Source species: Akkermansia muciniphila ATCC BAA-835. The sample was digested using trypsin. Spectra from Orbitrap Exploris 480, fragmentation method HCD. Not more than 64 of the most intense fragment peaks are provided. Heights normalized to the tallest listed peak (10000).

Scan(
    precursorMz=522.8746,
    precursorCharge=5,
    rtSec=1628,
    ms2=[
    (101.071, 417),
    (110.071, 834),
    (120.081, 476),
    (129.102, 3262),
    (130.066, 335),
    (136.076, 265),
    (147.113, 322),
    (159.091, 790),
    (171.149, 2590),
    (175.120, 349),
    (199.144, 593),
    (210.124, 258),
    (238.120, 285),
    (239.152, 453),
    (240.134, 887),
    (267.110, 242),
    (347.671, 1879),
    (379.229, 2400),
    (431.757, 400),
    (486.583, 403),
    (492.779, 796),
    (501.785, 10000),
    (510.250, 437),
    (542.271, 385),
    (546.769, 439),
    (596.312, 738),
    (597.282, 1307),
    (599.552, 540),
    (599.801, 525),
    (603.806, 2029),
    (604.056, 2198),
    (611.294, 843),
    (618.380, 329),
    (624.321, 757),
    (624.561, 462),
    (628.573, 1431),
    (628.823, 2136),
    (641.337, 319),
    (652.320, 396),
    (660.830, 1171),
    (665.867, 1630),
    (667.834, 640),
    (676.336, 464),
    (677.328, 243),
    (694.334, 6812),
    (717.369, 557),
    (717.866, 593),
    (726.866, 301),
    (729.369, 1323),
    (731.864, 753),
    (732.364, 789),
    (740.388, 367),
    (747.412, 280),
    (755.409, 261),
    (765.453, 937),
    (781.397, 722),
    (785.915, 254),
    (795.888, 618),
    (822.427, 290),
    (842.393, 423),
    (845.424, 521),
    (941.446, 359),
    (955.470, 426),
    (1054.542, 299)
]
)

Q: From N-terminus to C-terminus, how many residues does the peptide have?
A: 22 residues long.

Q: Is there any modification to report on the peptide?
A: No.

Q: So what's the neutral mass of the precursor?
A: 2609.337 Da, found by subtracting 1.00728 from the m/z and multiplying the difference by 5.

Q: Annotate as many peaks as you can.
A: y1+ +R 175.120 | y4+ +GMF 510.250 | y5+ +S 597.282 | y6+ +P 694.334 | y6++ 347.671 | y7+ +K 822.427 | y12++ 729.369 | y12+++ 486.583 | y13++ +I 785.915 | y15+++ +WN 624.321 | b2+ +VV 199.144 | a2+ 171.149 | immonium Q 101.071 | immonium H 110.071 | immonium F 120.081 | immonium W 159.091

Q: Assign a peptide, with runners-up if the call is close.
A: VVVRDGNWNIHELQQKPSGMFR
Confidence in the match: secure, 99%

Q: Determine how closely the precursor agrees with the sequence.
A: We calculate m/z 522.8730, so the error is +3.1 ppm.